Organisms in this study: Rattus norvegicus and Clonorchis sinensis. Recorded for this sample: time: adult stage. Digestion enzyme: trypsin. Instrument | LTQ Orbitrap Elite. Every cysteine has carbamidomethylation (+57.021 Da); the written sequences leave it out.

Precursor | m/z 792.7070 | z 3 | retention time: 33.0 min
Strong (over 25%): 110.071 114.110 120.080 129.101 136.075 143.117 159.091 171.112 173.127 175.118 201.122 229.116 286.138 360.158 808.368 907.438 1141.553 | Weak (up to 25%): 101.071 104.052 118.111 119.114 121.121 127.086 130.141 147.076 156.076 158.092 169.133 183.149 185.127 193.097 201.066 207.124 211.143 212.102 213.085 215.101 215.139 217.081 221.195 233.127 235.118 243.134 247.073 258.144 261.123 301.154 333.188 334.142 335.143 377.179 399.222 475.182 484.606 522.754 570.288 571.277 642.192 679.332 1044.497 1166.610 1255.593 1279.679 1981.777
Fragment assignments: y1 +R at 175.118 | y6 at 679.332 | y7 +E at 808.368 | y8 +V at 907.438 | y9 +H at 1044.497 | y9²⁺ at 522.754 | y10 +P at 1141.553 | y10²⁺ at 571.277 | y11 +N at 1255.593 | b2 +AV at 171.112 | b3 +D at 286.138 | b4 +L at 399.222 | y1-NH3 at 158.092 | a2 at 143.117 | a3 at 258.144 | internal DLM at 360.158 | internal DLMD at 475.182 | imm Q at 101.071 | imm M at 104.052 | imm H at 110.071 | imm F at 120.080
ID: AVDLMDISEFNPHVESTQTSR (very strong)
Chemical formula: C100H158N28O37S
Precursor error: -3.0 ppm
Share of listed intensity explained: 41%
Protein's organism: Clonorchis sinensis
Residues whose order the peaks leave open: A1-V2, M5-F10, S16-S20